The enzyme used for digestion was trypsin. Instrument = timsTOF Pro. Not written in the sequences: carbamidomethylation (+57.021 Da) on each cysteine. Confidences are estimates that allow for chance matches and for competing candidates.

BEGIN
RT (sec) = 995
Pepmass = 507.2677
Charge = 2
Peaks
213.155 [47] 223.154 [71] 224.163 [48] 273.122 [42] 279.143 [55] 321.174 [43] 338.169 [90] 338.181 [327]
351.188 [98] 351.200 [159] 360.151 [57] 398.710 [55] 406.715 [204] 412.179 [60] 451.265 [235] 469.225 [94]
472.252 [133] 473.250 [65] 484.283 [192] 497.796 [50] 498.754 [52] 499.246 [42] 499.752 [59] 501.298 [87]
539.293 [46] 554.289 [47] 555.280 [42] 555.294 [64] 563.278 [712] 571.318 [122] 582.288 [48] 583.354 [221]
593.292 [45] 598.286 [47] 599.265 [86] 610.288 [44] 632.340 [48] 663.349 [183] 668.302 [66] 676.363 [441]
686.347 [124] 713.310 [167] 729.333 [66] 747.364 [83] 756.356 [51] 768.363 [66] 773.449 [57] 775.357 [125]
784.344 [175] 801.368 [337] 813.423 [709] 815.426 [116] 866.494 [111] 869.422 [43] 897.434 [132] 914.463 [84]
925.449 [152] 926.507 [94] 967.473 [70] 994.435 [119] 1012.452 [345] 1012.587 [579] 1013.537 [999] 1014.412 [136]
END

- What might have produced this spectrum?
  #1 SLHLPDFGK (confidence 90%)

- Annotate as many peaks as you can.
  [(338.18, "b3"), (351.20, "y3"), (451.27, "b4"), (563.28, "y5"), (663.35, "b6"), (676.36, "y6"), (813.42, "y7"), (926.51, "y8"), (1013.54, "parent")]

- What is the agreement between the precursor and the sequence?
  The calculated m/z equals 507.2744; accordingly, the error equals -13.1 ppm.

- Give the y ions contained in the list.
  y3, y5, y6, y7 and y8.

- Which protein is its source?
  Uncharacterized protein (Amuc_1274, B2URL4), residues 169 to 177 (not unique: other genes encoding it, 1).

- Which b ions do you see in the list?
  b3, b4 and b6.